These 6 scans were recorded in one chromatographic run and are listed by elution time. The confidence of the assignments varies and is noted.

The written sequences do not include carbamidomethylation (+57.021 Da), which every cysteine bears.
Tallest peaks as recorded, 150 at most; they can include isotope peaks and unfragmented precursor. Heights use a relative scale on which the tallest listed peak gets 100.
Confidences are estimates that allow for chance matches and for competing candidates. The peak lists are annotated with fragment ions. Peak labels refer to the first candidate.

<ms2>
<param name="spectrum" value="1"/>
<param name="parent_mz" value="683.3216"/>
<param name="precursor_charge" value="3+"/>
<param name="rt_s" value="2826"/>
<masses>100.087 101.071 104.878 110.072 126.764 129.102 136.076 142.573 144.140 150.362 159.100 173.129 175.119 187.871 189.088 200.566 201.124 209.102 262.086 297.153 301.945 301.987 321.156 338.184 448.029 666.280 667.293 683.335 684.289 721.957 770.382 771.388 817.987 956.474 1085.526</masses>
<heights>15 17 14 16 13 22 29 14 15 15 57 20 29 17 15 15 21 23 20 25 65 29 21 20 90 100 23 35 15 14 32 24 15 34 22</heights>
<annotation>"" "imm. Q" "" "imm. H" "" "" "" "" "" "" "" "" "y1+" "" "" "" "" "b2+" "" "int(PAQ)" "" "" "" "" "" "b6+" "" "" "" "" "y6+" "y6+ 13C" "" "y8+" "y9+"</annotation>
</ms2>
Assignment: AHDDNLPAQESVSELHER via the M+1 peak, strong, 90%
PTMs: none; Order taken from the database: A1-H2, D3-L6, P7-Q9, S11-V12, S13-E17

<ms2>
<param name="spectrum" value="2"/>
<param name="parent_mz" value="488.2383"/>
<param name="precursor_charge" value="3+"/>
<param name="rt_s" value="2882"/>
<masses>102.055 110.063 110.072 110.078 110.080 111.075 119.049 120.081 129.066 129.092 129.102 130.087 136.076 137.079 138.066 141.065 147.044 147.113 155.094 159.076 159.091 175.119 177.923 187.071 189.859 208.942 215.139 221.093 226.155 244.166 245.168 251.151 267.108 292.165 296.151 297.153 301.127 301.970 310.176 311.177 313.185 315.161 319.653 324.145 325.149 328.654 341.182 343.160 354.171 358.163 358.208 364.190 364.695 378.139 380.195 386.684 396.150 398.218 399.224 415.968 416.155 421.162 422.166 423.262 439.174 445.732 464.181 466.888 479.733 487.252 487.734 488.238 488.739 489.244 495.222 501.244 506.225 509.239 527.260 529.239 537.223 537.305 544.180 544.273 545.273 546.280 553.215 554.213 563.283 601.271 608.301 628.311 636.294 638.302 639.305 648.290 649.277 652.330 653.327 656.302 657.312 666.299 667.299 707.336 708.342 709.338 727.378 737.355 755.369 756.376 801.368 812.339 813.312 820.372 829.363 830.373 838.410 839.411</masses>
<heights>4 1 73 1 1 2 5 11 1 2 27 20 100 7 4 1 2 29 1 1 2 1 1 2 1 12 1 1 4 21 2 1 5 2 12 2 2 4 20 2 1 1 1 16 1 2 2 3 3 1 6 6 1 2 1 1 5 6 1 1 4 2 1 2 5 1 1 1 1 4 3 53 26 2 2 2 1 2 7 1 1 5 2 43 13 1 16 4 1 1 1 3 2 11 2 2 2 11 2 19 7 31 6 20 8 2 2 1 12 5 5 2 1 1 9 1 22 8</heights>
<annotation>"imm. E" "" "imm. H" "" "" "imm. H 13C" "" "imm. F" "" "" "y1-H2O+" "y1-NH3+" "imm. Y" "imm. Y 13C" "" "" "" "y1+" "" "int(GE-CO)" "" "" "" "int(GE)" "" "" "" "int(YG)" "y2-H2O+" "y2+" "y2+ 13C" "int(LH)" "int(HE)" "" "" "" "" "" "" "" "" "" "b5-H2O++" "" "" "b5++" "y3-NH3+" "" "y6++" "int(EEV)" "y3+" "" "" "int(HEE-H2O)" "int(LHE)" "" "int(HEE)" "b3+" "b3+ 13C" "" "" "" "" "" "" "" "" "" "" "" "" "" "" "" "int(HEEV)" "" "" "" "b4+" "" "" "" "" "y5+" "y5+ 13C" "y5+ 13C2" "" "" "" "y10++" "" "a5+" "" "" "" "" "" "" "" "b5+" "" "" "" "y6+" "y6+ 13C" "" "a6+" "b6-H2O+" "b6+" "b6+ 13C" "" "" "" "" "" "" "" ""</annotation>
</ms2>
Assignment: FLHEEVYGENPK via the M+1 peak, very strong, 99%
PTMs: none; Order taken from the database: F1-L2, G8-E9

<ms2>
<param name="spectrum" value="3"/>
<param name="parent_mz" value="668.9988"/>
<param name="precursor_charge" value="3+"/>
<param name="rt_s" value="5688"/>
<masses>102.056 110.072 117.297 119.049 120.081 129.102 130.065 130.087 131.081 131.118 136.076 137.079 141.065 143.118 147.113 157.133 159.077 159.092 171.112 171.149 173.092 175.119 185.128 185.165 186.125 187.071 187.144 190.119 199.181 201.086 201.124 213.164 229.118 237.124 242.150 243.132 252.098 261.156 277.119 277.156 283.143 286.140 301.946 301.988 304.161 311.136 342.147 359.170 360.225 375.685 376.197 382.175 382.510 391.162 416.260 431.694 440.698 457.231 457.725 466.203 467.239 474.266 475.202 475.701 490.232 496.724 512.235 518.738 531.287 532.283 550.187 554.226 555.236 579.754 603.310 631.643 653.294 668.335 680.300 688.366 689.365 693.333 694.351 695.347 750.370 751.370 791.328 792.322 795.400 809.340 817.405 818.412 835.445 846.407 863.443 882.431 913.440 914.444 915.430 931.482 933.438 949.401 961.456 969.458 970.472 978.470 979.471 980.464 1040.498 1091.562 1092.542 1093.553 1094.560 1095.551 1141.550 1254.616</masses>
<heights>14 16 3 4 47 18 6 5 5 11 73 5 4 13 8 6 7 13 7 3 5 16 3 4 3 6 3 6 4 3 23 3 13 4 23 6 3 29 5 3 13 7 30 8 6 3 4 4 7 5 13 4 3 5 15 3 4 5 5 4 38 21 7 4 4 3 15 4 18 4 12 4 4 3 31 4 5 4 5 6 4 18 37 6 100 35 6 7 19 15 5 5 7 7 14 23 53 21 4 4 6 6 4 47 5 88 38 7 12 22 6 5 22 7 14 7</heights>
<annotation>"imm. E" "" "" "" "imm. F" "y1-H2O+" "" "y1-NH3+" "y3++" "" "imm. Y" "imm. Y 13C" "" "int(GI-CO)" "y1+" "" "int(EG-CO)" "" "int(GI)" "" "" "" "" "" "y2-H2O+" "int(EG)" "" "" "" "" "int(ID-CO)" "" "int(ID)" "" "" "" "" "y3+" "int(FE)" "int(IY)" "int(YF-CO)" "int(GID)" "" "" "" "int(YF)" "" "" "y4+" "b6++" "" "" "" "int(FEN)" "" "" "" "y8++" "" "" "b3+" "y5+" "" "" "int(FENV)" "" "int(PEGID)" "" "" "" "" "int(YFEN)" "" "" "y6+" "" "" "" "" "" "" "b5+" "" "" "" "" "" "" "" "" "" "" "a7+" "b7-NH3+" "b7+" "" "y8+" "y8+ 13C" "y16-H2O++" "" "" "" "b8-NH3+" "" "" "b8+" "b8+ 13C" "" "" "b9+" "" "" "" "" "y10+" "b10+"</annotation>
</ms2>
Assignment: RYFPEGIDIYFENVGGK via the M+1 peak, very strong, 99%
PTMs: none; Order taken from the database: R1-F3, P4-E5

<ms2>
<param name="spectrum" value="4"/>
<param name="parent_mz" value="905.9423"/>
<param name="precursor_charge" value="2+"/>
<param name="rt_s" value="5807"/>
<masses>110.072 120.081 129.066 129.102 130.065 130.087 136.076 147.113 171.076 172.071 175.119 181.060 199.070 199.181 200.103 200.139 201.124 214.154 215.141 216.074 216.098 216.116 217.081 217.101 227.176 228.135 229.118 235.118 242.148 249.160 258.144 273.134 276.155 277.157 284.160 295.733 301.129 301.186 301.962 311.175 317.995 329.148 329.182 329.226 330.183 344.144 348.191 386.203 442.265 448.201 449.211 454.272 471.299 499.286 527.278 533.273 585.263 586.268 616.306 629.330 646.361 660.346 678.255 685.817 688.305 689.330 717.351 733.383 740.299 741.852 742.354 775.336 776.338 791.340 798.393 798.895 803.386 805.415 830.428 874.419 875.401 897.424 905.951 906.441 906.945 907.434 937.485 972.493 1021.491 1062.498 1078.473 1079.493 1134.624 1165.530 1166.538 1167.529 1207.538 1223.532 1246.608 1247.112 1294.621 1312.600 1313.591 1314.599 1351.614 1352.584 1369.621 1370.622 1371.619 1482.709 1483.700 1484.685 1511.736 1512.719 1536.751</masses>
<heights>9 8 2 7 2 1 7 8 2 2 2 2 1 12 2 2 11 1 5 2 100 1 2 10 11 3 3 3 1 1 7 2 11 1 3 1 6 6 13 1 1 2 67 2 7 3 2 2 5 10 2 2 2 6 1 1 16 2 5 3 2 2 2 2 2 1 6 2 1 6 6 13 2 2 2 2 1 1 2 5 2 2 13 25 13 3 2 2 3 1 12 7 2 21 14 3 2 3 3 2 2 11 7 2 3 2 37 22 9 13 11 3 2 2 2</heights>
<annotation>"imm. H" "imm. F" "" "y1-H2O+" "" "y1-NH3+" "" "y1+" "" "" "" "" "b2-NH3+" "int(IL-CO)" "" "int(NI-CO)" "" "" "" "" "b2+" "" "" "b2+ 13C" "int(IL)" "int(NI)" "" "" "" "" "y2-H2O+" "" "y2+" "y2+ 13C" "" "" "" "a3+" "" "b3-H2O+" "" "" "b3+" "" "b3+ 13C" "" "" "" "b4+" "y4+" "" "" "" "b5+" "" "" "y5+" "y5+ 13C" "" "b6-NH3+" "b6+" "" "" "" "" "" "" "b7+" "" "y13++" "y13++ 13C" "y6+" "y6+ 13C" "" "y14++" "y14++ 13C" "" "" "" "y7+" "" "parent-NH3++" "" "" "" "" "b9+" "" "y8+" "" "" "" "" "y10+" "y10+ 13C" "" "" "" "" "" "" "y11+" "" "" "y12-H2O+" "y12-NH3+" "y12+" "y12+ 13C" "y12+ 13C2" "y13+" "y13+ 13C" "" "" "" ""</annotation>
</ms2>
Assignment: TNILGFSGFVW[Trp->Kynurenin]HGDEK, strong, 90%
PTMs: oxidation to kynurenine on W11; Precursor error: +0.8 ppm; Order taken from the database: T1-N2, G13-D14

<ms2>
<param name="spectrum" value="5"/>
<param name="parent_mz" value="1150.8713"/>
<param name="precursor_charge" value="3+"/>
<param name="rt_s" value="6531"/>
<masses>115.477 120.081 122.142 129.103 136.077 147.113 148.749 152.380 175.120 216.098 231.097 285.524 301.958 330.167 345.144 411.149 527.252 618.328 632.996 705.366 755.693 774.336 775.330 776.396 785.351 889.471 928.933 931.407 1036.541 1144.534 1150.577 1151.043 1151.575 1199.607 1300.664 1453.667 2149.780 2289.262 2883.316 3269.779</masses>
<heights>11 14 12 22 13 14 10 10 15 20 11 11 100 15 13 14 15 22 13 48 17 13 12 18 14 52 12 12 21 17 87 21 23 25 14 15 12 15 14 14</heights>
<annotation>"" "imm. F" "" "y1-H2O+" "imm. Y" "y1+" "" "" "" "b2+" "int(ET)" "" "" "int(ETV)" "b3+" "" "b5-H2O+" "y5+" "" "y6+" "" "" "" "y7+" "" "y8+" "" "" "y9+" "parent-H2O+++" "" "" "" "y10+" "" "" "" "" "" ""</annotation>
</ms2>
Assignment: QSETVSSAEEDALKWNTDCVYFLASPLTCK via the M+1 peak, weak, 60% or QSETVSSAEEDALKWN[Deamidated]TDCVYFLASPLTCK, very weak, 30%
Deamidation and a 13C precursor both add about 1 Da.

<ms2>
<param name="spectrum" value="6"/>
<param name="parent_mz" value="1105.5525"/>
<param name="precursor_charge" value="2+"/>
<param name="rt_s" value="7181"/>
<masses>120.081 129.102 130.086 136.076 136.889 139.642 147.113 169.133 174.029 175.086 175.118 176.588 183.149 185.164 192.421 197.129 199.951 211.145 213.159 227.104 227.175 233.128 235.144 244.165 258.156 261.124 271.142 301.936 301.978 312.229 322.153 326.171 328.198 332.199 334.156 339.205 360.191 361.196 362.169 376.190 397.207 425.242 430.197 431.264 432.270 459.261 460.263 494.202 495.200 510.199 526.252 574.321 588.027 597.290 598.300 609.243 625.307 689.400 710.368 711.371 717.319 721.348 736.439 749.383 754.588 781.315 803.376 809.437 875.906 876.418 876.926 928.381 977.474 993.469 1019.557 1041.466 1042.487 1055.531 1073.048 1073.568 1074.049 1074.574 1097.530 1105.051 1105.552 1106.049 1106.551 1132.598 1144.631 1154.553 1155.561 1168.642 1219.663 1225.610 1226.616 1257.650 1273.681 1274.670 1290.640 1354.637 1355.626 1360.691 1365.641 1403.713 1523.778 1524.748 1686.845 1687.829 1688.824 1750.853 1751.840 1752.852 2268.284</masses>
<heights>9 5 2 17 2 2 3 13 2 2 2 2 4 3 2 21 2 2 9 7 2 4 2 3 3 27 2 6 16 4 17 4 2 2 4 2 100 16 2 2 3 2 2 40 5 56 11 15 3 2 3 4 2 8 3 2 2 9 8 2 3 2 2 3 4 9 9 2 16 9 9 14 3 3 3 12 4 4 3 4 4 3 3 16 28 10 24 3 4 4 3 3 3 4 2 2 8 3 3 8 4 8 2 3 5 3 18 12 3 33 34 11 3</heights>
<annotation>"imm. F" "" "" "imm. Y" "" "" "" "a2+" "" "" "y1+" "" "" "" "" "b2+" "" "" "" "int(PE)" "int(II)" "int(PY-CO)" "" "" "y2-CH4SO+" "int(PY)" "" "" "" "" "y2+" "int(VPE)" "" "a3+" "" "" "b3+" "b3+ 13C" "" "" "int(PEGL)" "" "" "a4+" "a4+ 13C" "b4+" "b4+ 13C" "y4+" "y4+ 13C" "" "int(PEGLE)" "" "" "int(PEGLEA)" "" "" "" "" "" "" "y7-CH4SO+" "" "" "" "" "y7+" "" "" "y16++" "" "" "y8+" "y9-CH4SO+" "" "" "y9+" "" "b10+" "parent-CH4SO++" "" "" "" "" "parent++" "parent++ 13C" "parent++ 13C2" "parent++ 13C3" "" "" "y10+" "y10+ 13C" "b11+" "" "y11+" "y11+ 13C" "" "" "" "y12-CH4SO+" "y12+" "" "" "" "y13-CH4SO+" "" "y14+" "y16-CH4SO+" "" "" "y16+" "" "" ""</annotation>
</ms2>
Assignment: VPYVPEGLEAIIFTADGDM[Oxidation]R via the M+1 peak, very strong, 99%
PTMs: oxidation on M19; Protein match: Replication factor C subunit 2 (RFC2, Q9CAM7); Order taken from the database: V1-P2, P5-E6, G7-L8, T14-D16, G17-D18

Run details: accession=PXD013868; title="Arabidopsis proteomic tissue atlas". The origin of the sample is Arabidopsis thaliana. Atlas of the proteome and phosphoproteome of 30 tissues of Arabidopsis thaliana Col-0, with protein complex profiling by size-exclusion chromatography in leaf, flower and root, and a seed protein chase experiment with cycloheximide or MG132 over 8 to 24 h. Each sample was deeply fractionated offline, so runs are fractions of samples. Recorded for this sample: strain: Columbia-0; genotype: wild type. Digestion of the proteins employed trypsin. Spectra from Q Exactive HF, fragmentation method HCD.